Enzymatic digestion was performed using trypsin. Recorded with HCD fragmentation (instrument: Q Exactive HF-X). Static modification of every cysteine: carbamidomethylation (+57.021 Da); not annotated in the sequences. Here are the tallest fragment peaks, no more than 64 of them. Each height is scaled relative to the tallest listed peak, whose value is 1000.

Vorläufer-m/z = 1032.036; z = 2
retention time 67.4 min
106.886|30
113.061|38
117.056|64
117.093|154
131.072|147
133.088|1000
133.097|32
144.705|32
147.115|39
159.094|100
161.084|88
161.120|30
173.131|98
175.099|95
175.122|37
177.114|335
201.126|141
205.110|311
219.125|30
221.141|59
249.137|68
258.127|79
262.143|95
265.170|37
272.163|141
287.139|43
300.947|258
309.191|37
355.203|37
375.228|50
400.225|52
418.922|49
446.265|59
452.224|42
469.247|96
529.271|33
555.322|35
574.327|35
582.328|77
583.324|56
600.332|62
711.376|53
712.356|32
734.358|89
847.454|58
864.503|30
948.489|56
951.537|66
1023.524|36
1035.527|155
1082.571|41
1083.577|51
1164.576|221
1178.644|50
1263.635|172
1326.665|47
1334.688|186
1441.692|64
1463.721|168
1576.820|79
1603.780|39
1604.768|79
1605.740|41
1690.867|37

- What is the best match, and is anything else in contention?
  {"SIATNLEAVESTLCQAIDK": "almost certain"}

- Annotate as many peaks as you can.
  147.115 (y1), 173.131 (a2), 201.126 (b2), 262.143 (y2), 272.163 (b3), 287.139 (internal ATN), 355.203 (b4-H2O), 375.228 (y3), 400.225 (internal IATN), 446.265 (y4), 469.247 (b5-H2O), 574.327 (y5), 582.328 (b6-H2O), 583.324 (b6-NH3), 600.332 (b6), 711.376 (b7-H2O), 712.356 (b7-NH3), 734.358 (y6), 847.454 (y7), 948.489 (y8), 1023.524 (p-NH3++), 1035.527 (y9), 1164.576 (y10), 1263.635 (y11), 1334.688 (y12), 1463.721 (y13), 1576.820 (y14), 1690.867 (y15)

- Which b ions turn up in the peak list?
  b2, b3 and b6.

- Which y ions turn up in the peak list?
  y1, y2, y3, y4, y5, y6, y7, y8, y9, y10, y11, y12, y13, y14 and y15.

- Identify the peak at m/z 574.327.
  Peak at m/z 574.327, assigned y5: the last 5 residues (QAIDK), charge 1+.